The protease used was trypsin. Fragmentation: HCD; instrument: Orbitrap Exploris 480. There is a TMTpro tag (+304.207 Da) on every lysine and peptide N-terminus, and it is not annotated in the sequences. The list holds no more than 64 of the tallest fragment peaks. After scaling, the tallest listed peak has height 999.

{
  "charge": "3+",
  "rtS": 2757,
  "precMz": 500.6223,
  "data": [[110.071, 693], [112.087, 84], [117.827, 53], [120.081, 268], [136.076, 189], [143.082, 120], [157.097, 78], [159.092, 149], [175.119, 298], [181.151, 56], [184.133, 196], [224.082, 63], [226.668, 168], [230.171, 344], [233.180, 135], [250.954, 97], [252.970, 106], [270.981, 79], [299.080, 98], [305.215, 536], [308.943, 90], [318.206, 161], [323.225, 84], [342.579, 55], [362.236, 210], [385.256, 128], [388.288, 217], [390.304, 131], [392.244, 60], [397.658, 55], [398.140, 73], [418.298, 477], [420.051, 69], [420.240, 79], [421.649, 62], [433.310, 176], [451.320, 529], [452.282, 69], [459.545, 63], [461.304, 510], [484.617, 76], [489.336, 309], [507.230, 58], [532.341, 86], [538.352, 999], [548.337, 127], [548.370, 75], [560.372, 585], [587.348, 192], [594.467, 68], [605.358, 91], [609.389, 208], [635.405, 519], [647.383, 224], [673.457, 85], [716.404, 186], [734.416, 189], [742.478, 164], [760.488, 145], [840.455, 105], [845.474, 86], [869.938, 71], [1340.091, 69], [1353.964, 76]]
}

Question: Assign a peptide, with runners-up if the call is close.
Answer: GVWSMPSK
Confidence in the match: 99%

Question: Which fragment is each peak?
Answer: Imm-W (159.092); whole tag (305.215); y3 2+ (318.206); b1 (362.236); a2 (433.310); y1 (451.320); b2 (461.304); y2 (538.352); y3 (635.405); b3 (647.383); b4-H2O (716.404); b4 (734.416)

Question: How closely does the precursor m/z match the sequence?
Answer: The theoretical value, m/z 500.6227, yields a relative error of -0.8 ppm.

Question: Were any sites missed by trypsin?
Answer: None were missed.

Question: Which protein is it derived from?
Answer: Palmitoyl-protein thioesterase ABHD10, mitochondrial (ABHD10, Q9NUJ1), residues 201 to 208.